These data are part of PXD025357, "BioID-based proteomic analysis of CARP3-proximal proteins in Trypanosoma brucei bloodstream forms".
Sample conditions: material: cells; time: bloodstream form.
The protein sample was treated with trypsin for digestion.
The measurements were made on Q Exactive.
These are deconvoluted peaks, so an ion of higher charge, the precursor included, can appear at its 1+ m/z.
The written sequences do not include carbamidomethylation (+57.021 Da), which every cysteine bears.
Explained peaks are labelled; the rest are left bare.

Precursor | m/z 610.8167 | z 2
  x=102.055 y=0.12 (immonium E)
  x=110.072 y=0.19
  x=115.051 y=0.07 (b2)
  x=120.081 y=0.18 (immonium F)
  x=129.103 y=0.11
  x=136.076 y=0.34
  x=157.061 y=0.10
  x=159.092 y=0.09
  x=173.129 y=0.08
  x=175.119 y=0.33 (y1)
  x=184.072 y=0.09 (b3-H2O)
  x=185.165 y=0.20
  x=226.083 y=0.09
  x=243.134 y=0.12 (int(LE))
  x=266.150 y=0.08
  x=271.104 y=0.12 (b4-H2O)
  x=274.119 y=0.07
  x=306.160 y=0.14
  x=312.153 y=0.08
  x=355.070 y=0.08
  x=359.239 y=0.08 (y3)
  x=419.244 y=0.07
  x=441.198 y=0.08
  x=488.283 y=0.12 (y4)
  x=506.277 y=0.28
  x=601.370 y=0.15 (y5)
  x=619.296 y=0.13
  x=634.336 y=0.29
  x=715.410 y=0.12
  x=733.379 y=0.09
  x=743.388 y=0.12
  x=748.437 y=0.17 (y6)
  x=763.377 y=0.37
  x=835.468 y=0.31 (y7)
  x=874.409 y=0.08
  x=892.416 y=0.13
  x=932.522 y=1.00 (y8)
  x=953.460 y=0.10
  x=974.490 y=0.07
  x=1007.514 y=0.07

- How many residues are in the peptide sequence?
  Length: 12 residues.

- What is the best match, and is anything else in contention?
  GGSSPSFLEIAR, 0.99